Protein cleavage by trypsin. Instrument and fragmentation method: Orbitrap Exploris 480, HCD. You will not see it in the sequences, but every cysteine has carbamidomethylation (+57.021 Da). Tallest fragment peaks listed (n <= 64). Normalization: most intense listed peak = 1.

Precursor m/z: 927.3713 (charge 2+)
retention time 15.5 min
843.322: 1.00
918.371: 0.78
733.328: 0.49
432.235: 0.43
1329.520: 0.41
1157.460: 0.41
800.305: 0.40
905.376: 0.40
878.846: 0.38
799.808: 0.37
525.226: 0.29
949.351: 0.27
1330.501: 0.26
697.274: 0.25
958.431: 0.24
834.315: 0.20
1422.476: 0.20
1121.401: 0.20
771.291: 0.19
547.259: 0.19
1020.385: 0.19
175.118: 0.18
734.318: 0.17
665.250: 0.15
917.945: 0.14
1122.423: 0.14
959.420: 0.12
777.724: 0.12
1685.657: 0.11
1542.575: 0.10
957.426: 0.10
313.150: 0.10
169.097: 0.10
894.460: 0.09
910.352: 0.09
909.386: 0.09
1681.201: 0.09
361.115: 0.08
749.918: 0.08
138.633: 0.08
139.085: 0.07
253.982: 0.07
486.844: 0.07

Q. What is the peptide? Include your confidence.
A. PASGPDGDHDGDGEDWAR
Conf.: 99%

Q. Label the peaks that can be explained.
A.
175.12: y1
432.24: y3
547.26: y4
733.33: y6
905.38: y8
1020.39: y9
1157.46: y10
1329.52: y12
665.25: y12²⁺
771.29: y14²⁺
799.81: y15²⁺
1685.66: y16
843.32: y16²⁺
878.85: y17²⁺
169.10: b2
313.15: b4
525.23: b6
697.27: b8
949.35: b10
1121.40: b12
1422.48: b15
834.32: y16-H2O²⁺
918.37: p-H2O²⁺
800.31: y15²⁺ iso1

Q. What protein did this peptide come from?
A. Endoplasmic reticulum protein SC65 (P3h4, Q8K2B0), residues 90 to 107.